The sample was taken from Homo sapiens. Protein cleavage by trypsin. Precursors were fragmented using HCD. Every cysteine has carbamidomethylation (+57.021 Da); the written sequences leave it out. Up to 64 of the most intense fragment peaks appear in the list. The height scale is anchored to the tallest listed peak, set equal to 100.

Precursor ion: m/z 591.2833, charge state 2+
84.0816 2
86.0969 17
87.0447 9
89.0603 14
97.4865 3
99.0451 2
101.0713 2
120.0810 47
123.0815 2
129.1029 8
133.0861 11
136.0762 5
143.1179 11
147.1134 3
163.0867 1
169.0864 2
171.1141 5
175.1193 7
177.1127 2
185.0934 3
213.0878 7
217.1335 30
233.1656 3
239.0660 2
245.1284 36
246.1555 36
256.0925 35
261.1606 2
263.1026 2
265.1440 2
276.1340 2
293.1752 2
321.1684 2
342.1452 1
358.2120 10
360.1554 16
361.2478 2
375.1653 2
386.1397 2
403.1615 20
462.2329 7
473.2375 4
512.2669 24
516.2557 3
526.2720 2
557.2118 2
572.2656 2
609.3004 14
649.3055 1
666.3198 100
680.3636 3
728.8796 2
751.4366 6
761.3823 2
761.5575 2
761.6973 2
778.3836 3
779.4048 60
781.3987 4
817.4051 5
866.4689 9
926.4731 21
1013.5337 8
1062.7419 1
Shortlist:
#1 [Carbamyl]-DPFLGFTDAR (confident)
Mass error: +0.6 ppm
Intensity explained: 74%
Bond coverage: 8 of 9
Source protein: B-cell lymphoma/leukemia 11B (BCL11B, Q9C0K0)
Protein positions: 724-733
Neutral mass: 1180.552 Da
Order taken from the database: T7-D8
Fragment matches: 86.0969 -> immonium L/I | 120.0810 -> immonium F | 143.1179 -> LG-CO internal | 171.1141 -> LG internal | 175.1193 -> y1 | 217.1335 -> PF-CO internal | 233.1656 -> FL-CO internal | 245.1284 -> PF internal | 246.1555 -> y2 | 256.0925 -> b2 | 261.1606 -> FL internal | 358.2120 -> PFL internal | 375.1653 -> a3 | 403.1615 -> b3 | 462.2329 -> y4 | 512.2669 -> y9^2+ | 609.3004 -> y5 | 666.3198 -> y6 | 779.4048 -> y7 | 926.4731 -> y8